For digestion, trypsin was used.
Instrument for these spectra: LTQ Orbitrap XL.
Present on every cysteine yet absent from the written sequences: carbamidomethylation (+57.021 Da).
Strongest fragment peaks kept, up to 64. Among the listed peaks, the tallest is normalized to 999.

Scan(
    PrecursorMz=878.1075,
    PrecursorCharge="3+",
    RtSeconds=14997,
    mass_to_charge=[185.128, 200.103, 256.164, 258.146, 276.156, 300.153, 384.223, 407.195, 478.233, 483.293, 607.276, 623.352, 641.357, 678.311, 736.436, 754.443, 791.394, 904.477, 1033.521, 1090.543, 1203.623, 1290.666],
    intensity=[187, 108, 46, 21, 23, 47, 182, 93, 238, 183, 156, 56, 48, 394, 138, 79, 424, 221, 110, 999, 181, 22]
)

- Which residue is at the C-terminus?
  Lysine, i.e. K.

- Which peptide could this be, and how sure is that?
  1) AIAQVGTISANSDNSIGEIIAEAMEK | 0.99

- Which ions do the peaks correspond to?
  y10 1090.543, y7 791.394, y6 678.311, y4 478.233, y8 904.477, b2 185.128, b5 483.293, b4 384.223, y11 1203.623, y5 607.276, b8-H2O 736.436, y9 1033.521, AQ internal 200.103, y3 407.195, b8 754.443, b7-H2O 623.352, b7 641.357, IGE internal 300.153, b3 256.164, y2 276.156, y12 1290.666, y2-H2O 258.146

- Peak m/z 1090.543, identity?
  m/z 1090.543 is identified as y10, representing the last 10 residues (GEIIAEAMEK), charge 1+.

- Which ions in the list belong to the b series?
  b2, b3, b4, b5, b7 and b8.

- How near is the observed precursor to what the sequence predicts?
  The mass error is -2.1 ppm, as the calculated m/z is 878.1093.

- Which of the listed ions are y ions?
  y2, y3, y4, y5, y6, y7, y8, y9, y10, y11 and y12.